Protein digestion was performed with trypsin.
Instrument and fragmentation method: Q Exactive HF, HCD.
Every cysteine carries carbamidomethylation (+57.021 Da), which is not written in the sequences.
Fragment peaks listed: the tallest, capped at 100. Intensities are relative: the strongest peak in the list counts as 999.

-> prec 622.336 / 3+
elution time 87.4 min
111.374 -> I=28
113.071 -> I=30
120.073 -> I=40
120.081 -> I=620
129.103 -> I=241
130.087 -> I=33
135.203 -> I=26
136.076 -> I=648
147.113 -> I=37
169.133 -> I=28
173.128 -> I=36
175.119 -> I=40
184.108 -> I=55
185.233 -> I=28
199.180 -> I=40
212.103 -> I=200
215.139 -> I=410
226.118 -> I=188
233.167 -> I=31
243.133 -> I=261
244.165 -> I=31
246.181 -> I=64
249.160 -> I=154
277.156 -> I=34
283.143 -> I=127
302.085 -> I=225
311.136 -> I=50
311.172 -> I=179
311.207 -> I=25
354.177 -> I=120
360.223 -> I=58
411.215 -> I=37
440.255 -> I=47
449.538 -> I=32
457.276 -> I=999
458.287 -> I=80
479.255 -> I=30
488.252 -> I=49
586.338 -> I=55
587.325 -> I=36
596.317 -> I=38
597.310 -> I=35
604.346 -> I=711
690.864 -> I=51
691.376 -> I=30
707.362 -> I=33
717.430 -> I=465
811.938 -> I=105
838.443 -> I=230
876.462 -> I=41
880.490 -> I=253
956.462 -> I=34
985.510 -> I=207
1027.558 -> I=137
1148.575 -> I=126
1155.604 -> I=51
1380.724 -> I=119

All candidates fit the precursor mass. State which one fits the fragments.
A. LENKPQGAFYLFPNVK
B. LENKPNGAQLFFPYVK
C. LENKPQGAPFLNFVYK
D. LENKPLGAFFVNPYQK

LENKPQGAFYLFPNVK, choice A. Matched ions (b and y): 17 for A, 7 for B, 9 for C and 6 for D.

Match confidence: 99%
Fragment assignments: y4 = 457.276 | y5 = 604.346 | Y immonium = 136.076 | F immonium = 120.081 | y6 = 717.430 | a2 = 215.139 | b2 = 243.133 | y7 = 880.490 | y1-H2O = 129.103 | b8 = 838.443 | b9 = 985.510 | PN internal = 212.103 | PQ internal = 226.118 | PNV internal = 311.172 | YL-CO internal = 249.160 | y8 = 1027.558 | FY-CO internal = 283.143 | b10 = 1148.575 | PQGA internal = 354.177 | y12 = 1380.724 | y14++ = 811.938 | y2 = 246.181 | y3 = 360.223 | PN-CO internal = 184.108 | y12++ = 690.864 | y10 = 1155.604 | FY internal = 311.136 | y4-NH3 = 440.255 | y15++ = 876.462 | y1 = 147.113 | b8-NH3++ = 411.215 | y5-NH3 = 587.325 | YL internal = 277.156 | y1-NH3 = 130.087